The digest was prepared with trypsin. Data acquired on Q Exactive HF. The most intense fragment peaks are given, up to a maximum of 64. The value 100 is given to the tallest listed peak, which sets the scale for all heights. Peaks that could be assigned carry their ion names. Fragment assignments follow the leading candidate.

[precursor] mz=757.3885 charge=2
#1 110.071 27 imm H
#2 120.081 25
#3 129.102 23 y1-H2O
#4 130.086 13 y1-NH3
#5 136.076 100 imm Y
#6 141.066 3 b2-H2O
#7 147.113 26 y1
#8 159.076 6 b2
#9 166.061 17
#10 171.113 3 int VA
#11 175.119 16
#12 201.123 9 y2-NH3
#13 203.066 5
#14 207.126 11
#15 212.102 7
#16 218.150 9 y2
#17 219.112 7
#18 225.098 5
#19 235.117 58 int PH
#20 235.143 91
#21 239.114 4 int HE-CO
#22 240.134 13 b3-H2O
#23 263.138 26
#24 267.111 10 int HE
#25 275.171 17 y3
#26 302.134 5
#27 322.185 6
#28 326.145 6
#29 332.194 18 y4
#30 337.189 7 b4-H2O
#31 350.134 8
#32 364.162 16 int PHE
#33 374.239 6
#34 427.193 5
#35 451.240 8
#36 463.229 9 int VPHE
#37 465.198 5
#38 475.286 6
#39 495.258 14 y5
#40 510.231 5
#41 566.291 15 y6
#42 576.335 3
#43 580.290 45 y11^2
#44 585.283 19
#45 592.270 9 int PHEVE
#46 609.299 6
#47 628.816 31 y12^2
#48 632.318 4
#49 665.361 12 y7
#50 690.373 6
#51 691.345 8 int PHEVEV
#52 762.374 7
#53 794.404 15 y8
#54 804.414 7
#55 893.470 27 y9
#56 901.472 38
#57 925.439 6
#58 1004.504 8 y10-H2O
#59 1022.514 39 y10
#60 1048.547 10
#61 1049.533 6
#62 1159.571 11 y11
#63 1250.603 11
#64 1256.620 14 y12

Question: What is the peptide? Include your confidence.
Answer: GTVPHEVEVAYGGAK
Conf.: very strong, 99%
Probable co-eluting peptide: YVSDFPNNTTVGAK (2+, m/z 756.87): b2 263.138, y4 374.239, b4 465.198, y5 475.286, y6 576.335, y7 690.373, y8 804.414, y9 901.472, y10 1048.547, y12 1250.603